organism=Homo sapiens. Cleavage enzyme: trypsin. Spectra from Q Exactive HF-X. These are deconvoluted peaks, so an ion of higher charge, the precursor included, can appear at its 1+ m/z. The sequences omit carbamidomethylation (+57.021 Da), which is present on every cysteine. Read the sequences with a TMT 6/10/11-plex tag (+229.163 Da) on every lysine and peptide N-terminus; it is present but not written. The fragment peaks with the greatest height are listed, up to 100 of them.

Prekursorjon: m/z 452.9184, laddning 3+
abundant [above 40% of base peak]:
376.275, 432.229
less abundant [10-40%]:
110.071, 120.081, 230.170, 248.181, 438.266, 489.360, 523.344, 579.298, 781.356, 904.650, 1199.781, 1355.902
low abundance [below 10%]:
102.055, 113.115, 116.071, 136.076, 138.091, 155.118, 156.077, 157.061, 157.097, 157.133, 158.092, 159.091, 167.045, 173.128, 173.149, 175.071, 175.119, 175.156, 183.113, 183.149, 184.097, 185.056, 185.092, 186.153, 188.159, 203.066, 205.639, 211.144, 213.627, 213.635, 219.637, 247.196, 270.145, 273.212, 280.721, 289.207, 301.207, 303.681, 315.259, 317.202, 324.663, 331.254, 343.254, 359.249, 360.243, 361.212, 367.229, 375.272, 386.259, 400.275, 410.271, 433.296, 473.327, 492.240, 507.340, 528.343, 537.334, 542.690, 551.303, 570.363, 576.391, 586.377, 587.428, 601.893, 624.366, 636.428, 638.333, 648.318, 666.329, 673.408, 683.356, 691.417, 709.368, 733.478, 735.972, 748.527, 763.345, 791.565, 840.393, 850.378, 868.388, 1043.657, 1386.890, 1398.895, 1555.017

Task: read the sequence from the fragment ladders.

Taking the precursor at m/z 452.9184 with its charge of 3+, we get a neutral mass of 1355.733 Da.

y-ion ladder, read starting at the C-terminus, from H2O plus a proton (19.018):
y1 376.275: +357.257 = K(+229.16)
y2 489.360: +113.085 = L/I
y3 576.391: +87.031 = S
y4 691.417: +115.026 = D
Remainder from the last y ion to MH+: 665.32 = an unassigned stretch

Start at 1.007 (a proton) and follow the b series from the N-terminus:
b1 317.202: +316.195 = S with the terminal +229.16
b2 432.229: +115.027 = D
b3 579.298: +147.069 = F
b4 666.329: +87.031 = S
b5 781.356: +115.027 = D
b6 868.388: +87.032 = S
The last b ion falls 470.34 short of MH+ minus water, which corresponds to a gap that could be K(+229.16) + L/I

SDFSDSIK matches; calculated mass 1355.734 Da. These steps cannot tell L from I.

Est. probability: 0.99
Labelled peaks: 376.28 y1, 489.36 y2, 576.39 y3, 691.42 y4, 317.20 b1, 432.23 b2, 579.30 b3, 666.33 b4, 781.36 b5, 868.39 b6, 359.25 y1-NH3, 673.41 y4-H2O, 648.32 b4-H2O, 763.35 b5-H2O, 850.38 b6-H2O, 289.21 a1, 551.30 a3, 638.33 a4, 840.39 a6, 175.07 SD-CO internal, 185.06 SD-H2O internal, 203.07 SD internal, 120.08 immonium F, 230.17 intact tag